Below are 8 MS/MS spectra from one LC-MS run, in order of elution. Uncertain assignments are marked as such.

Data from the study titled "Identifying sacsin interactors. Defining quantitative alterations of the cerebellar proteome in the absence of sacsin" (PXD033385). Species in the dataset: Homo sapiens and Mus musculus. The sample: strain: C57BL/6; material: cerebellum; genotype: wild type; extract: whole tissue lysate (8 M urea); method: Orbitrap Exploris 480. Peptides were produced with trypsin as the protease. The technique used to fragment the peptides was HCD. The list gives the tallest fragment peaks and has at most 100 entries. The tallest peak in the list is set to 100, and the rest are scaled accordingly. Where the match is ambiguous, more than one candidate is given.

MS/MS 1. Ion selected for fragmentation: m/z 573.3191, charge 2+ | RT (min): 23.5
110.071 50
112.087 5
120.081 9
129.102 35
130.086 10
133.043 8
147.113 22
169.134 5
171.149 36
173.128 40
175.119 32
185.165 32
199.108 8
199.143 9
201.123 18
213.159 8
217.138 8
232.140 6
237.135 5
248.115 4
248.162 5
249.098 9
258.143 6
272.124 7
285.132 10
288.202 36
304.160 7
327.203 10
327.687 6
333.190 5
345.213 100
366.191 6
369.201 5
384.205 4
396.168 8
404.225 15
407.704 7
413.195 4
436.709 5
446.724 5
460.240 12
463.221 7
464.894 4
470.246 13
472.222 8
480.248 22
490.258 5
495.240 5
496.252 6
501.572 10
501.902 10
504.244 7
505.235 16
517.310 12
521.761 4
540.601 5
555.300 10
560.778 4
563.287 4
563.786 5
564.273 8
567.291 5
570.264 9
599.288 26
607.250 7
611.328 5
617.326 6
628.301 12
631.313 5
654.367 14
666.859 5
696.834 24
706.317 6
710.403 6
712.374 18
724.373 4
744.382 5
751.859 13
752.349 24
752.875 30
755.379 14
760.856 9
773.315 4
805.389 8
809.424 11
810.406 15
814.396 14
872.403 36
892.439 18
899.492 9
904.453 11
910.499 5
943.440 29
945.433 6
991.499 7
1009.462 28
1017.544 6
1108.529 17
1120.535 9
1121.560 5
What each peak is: 147.113 = y1 +K, 607.250 = y7, 706.317 = y8 +V, 805.389 = y9 +V, 904.453 = y10 +V, 1017.544 = y11 +L, 129.102 = y1-H2O, 130.086 = y1-NH3
Best match: KLVVVGDGACGK, 0.60; or LKVVVDSEEK, 0.20

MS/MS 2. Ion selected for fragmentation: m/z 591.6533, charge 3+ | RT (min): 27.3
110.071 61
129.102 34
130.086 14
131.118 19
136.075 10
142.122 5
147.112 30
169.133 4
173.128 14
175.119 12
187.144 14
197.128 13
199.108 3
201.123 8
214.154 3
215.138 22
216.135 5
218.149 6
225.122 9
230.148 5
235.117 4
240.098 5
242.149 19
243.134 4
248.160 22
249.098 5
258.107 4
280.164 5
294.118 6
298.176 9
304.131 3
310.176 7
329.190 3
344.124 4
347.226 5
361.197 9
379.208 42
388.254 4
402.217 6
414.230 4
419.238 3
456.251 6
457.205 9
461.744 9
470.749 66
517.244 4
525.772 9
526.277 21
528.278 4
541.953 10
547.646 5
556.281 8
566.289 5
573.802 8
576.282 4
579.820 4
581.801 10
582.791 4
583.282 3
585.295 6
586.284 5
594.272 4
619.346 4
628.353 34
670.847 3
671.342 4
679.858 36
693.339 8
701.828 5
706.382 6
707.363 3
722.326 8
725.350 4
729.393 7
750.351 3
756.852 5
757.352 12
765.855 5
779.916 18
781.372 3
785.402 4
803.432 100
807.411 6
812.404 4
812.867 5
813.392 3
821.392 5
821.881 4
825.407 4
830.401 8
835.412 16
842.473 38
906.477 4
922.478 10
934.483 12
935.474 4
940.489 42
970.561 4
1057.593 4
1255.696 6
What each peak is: 147.112 = y1 +K, 218.149 = y2 +A, 388.254 = y4 +GL, 842.473 = y8, 970.561 = y9 +K, 1057.593 = y10 +S, 579.820 = y11^2+ +T, 1255.696 = y12 +P, 628.353 = y12^2+, 679.858 = y13^2+ +C, 729.393 = y14^2+ +V, 779.916 = y15^2+ +T, 215.138 = b2 +LT, 129.102 = y1-H2O, 130.086 = y1-NH3, 201.123 = y2-NH3, 619.346 = y12-H2O^2+, 670.847 = y13-H2O^2+, 671.342 = y13-NH3^2+, 197.128 = b2-H2O, 298.176 = b3-H2O, 187.144 = a2, 242.149 = internal GLA, 304.131 = internal TVC
Best match: LTTVCPTSKPQTQGLAK, 0.90
Modifications: none
Share of listed intensity explained: 30%
Cleavages seen: 11 of 16
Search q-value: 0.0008

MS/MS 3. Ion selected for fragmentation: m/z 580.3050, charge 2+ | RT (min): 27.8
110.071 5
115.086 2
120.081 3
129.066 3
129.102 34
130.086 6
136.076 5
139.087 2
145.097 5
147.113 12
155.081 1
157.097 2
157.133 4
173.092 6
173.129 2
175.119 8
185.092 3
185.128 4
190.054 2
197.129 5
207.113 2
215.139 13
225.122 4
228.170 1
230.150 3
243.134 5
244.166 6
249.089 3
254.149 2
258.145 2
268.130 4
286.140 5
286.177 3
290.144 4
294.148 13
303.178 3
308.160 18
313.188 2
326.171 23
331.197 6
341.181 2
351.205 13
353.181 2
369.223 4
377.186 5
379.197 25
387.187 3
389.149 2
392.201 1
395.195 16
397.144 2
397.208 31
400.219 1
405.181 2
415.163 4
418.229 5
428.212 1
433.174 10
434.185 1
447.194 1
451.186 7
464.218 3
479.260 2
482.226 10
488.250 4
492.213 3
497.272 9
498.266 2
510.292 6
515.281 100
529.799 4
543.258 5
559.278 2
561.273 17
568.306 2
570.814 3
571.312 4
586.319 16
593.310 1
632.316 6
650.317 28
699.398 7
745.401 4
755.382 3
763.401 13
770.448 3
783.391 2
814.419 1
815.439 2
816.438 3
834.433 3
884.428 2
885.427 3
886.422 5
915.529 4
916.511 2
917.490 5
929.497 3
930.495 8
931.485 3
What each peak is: 147.113 = y1 +K, 294.148 = y2 +M[+15.9949], 395.195 = y3 +T, 482.226 = y4 +S, 290.144 = y5^2+ +P, 650.317 = y6 +A, 763.401 = y7 +L, 834.433 = y8 +A, 243.134 = b2 +EI, 326.171 = b3 +T[-18.0106], 397.208 = b4 +A, 510.292 = b5 +L, 129.102 = y1-H2O, 130.086 = y1-NH3, 230.150 = y2-CH4SO, 331.197 = y3-CH4SO, 377.186 = y3-H2O, 418.229 = y4-CH4SO, 464.218 = y4-H2O, 515.281 = y5-CH4SO, 561.273 = y5-H2O, 258.145 = y5-CH4SO^2+, 586.319 = y6-CH4SO, 699.398 = y7-CH4SO, 225.122 = b2-H2O, 308.160 = b3-H2O, 379.197 = b4-H2O, 215.139 = a2, 155.081 = internal T[-18.0106]A, 157.097 = internal PS-CO, 157.133 = internal AL-CO, 185.092 = internal PS, 185.128 = internal AL, 197.129 = internal IT[-18.0106], 249.089 = internal TM[+15.9949], 268.130 = internal PST-H2O, 286.140 = internal PST, 433.174 = internal PSTM[+15.9949]
Best match: EIT[-18.0106]ALAPSTM[+15.9949]K, 0.85
Modifications: dehydration on T3 and oxidation on M10
Share of listed intensity explained: 69%
Cleavages seen: 9 of 10
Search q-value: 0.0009

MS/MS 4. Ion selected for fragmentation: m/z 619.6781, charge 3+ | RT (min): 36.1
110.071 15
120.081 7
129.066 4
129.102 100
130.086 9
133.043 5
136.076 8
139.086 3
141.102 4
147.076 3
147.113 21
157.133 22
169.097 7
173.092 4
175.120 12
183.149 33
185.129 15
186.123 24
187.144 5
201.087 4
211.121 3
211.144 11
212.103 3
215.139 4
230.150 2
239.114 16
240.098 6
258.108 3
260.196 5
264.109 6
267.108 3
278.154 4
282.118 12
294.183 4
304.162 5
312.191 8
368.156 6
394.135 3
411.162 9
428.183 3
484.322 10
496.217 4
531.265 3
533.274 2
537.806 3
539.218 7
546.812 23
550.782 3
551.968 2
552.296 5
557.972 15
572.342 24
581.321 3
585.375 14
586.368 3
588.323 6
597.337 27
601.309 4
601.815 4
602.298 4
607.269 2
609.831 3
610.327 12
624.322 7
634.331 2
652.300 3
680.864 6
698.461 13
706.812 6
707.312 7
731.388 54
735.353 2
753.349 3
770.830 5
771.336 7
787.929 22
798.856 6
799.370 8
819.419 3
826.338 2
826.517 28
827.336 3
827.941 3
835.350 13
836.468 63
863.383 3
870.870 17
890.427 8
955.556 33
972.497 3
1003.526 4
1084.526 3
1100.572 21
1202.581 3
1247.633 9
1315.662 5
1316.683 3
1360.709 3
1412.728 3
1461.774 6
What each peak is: 147.113 = y1 +K, 260.196 = y2 +I, 572.342 = y5 +PTN, 972.497 = y8 +ERD, 1100.572 = y9 +Q, 550.782 = y9^2+, 1247.633 = y10 +F, 624.322 = y10^2+, 1360.709 = y11 +I, 680.864 = y11^2+, 1461.774 = y12 +T, 731.388 = y12^2+, 787.929 = y13^2+ +I, 836.468 = y14^2+ +P, 557.972 = y14^3+, 186.123 = b2 +GK, 129.102 = y1-H2O, 130.086 = y1-NH3, 827.941 = y14-NH3^2+, 169.097 = b2-NH3, 294.183 = internal PIT-H2O, 312.191 = internal PIT, 120.081 = immonium F
Best match: GKPITIFQERDPTNIK, 0.99
Modifications: none
Share of listed intensity explained: 43%
Cleavages seen: 10 of 15
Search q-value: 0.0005

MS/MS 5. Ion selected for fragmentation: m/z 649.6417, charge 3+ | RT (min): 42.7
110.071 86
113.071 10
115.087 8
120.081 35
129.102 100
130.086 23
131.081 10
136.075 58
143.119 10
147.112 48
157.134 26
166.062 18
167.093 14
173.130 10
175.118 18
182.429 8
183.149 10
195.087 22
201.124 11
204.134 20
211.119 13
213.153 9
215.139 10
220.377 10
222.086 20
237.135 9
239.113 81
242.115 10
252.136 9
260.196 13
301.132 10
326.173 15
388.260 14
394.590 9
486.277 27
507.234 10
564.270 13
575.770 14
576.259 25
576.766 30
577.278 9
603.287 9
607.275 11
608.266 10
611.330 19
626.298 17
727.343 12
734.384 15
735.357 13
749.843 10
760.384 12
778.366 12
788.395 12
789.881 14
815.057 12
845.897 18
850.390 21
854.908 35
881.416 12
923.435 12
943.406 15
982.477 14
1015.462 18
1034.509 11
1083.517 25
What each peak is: 147.112 = y1 +K, 260.196 = y2 +I, 881.416 = y7, 982.477 = y8 +T, 1083.517 = y9 +T, 749.843 = y12^2+ +DYH, 854.908 = y14^2+ +PI, 923.435 = y15^2+ +H, 239.113 = b2 +TH, 564.270 = b5 +PID, 727.343 = b6 +Y, 129.102 = y1-H2O, 130.086 = y1-NH3, 845.897 = y14-H2O^2+, 211.119 = a2, 326.173 = internal PID, 110.071 = immonium H, 136.075 = immonium Y
Best match: THPIDYHTTDYVDEIK, 0.99
Modifications: none
Share of listed intensity explained: 46%
Cleavages seen: 10 of 15
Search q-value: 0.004

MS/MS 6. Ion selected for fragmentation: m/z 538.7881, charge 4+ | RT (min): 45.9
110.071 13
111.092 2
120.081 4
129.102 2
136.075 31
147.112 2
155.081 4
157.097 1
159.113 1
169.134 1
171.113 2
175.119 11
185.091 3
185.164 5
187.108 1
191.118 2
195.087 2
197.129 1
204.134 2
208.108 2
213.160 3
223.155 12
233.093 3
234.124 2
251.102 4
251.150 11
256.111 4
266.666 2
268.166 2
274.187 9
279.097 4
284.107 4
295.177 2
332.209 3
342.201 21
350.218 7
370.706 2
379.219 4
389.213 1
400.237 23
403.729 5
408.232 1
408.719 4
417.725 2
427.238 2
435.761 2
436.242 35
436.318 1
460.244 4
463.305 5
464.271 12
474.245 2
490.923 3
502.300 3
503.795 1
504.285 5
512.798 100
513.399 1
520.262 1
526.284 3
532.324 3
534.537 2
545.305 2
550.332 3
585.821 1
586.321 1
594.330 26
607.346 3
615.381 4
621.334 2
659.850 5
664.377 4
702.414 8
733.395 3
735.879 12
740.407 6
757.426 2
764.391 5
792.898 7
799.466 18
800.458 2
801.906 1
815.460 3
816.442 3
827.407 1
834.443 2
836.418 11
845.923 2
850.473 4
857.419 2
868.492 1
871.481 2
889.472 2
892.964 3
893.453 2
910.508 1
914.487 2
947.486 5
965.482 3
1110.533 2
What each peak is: 175.119 = y1 +R, 757.426 = y6, 379.219 = y6^2+, 435.761 = y7^2+ +L, 464.271 = y8^2+ +G, 512.798 = y9^2+ +P, 342.201 = y9^3+, 594.330 = y10^2+ +Y, 659.850 = y11^2+ +M, 801.906 = y15^2+, 251.150 = b2 +HI, 350.218 = b3 +V, 463.305 = b4 +L, 550.332 = b5 +S, 664.377 = b7 +GG, 834.443 = b9 +ST[-18.0106], 417.725 = b9^2+, 965.482 = b10 +M, 740.407 = y6-NH3, 370.706 = y6-NH3^2+, 910.508 = y8-NH3, 503.795 = y9-H2O^2+, 504.285 = y9-NH3^2+, 585.821 = y10-NH3^2+, 735.879 = y13-H2O^2+, 764.391 = y14-H2O^2+, 792.898 = y15-H2O^2+, 836.418 = y16-H2O^2+, 892.964 = y17-H2O^2+, 893.453 = y17-NH3^2+, 332.209 = b3-H2O, 532.324 = b5-H2O, 266.666 = b5-H2O^2+, 295.177 = b6-H2O^2+, 733.395 = b8-H2O, 816.442 = b9-H2O, 408.719 = b9-H2O^2+, 474.245 = b10-H2O^2+, 1110.533 = b11-H2O, 223.155 = a2, 534.537 = p-NH3^4+, 155.081 = internal PG, 157.097 = internal PS-CO, 171.113 = internal GL, 185.091 = internal PS, 185.164 = internal IV-CO, 213.160 = internal IV, 268.166 = internal PGL, 110.071 = immonium H, 136.075 = immonium Y, 586.321 = y10-NH3^2+ isotope
Best match: HIVLSGGST[-18.0106]MYPGLPSRLER, 0.55; or HIVLSGGS[-18.0106]TMYPGLPSRLER, 0.35

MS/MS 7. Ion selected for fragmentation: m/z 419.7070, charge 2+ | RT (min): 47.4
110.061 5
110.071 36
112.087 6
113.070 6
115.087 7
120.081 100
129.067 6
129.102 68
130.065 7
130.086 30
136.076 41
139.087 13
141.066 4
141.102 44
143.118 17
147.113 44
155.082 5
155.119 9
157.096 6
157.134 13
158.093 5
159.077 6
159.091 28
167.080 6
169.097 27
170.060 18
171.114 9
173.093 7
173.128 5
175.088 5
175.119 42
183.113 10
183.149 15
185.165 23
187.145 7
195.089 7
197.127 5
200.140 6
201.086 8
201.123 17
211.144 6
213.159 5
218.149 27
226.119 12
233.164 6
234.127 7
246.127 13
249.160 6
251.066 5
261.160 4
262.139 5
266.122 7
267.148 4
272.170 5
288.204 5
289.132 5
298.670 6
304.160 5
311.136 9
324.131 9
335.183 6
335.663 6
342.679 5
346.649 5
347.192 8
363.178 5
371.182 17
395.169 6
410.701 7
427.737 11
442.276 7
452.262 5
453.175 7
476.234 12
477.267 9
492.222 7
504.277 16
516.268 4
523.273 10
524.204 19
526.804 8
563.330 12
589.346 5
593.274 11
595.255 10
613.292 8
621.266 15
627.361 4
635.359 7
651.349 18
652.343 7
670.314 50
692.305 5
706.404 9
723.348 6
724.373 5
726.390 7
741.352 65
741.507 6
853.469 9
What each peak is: 147.113 = y1 +K, 218.149 = y2 +A, 347.192 = y3 +E, 476.234 = y4 +E, 613.292 = y5 +H, 670.314 = y6 +G, 335.663 = y6^2+, 741.352 = y7 +A, 371.182 = y7^2+, 169.097 = b2 +PA, 226.119 = b3 +G, 363.178 = b4 +H, 492.222 = b5 +E, 621.266 = b6 +E, 311.136 = b6^2+, 692.305 = b7 +A, 346.649 = b7^2+, 129.102 = y1-H2O, 130.086 = y1-NH3, 200.140 = y2-H2O, 201.123 = y2-NH3, 723.348 = y7-H2O, 141.102 = a2, 335.183 = a4, 410.701 = p-H2O^2+, 266.122 = internal AGH, 324.131 = internal GHE, 395.169 = internal AGHE, 453.175 = internal GHEE, 110.071 = immonium H
Best match: PAGHEEAK, 0.99
Modifications: none
Share of listed intensity explained: 43%
Cleavages seen: 7 of 7
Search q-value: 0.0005

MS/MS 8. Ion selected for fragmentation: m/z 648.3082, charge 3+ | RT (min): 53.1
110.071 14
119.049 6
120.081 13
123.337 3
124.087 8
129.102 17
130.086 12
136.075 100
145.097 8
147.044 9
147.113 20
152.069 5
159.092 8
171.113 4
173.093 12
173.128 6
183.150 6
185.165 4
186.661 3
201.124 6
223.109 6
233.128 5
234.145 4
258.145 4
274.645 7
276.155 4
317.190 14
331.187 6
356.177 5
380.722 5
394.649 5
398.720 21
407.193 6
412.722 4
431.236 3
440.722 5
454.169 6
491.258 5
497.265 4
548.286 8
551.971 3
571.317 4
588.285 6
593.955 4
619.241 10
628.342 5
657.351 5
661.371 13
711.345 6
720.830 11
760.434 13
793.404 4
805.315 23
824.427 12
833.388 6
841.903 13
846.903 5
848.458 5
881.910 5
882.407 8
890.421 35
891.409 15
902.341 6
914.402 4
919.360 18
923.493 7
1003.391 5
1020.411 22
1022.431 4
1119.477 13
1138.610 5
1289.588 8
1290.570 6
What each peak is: 147.113 = y1 +K, 276.155 = y2 +E, 407.193 = y3 +M, 619.241 = y5 +D[-18.0106]D, 805.315 = y6 +W, 919.360 = y7 +N, 1020.411 = y8 +T, 720.830 = y12^2+, 841.903 = y14^2+ +IE, 890.421 = y15^2+ +P, 923.493 = b8, 1138.610 = b10 +TN, 711.345 = b12^2+ +WD[-18.0106], 129.102 = y1-H2O, 130.086 = y1-NH3, 258.145 = y2-H2O, 394.649 = y6-NH3^2+, 902.341 = y7-NH3, 1003.391 = y8-NH3, 833.388 = y14-NH3^2+, 881.910 = y15-NH3^2+, 233.128 = a2, 171.113 = internal GI, 110.071 = immonium H, 136.075 = immonium Y, 159.092 = immonium W, 882.407 = y15-NH3^2+ isotope
Best match: YPIEHGIITNWD[-18.0106]DMEK, 0.60; or YPIEHGIITNWDD[-18.0106]MEK, 0.30